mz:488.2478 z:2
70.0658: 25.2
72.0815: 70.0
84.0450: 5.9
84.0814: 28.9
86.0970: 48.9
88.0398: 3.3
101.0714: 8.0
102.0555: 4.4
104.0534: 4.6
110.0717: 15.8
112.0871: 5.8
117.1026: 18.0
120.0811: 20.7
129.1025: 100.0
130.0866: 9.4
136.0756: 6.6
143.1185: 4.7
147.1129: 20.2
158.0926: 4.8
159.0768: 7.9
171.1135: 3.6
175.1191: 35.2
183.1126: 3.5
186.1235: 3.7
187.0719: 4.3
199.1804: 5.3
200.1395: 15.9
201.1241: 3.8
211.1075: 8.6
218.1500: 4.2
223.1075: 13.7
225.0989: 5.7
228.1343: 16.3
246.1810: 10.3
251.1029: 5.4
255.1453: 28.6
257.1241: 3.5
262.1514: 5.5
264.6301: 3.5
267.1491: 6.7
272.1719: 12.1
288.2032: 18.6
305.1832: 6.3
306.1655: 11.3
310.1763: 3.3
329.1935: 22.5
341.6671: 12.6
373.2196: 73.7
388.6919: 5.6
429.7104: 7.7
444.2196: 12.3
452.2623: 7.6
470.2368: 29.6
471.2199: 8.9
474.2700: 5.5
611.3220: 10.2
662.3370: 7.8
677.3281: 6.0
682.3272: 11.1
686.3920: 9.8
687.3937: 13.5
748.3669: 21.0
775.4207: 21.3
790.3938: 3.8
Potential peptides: {"VQAGQMDVK": "near certain"}
Molecular formula: C40H70N12O14S; Theoretical neutral mass: 974.4855 Da; Mass error: -4.6 ppm; Matched intensity: 36%; Backbone bonds with an ion: 4 of 8; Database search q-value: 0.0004; Protein: Protein AHNAK2 (AHNAK2, Q8IVF2); Residues the ladder does not order: V1-Q2, G4-D7
Identified fragments:
129.10	y1-H2O
72.08	imm. V
84.08	imm. K-NH3
748.37	y7
147.11	y1
228.13	b2
200.14	a2
246.18	y2
130.09	y1-NH3
211.11	b2-NH3
101.07	imm. Q
429.71	y8-H2O++
677.33	y6
84.05	imm. Q-NH3
104.05	imm. M
257.12	internal-QAG
88.04	imm. D

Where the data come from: Organisms in this study: Homo sapiens and Mus musculus. Digested with trypsin. Data were collected on Q Exactive.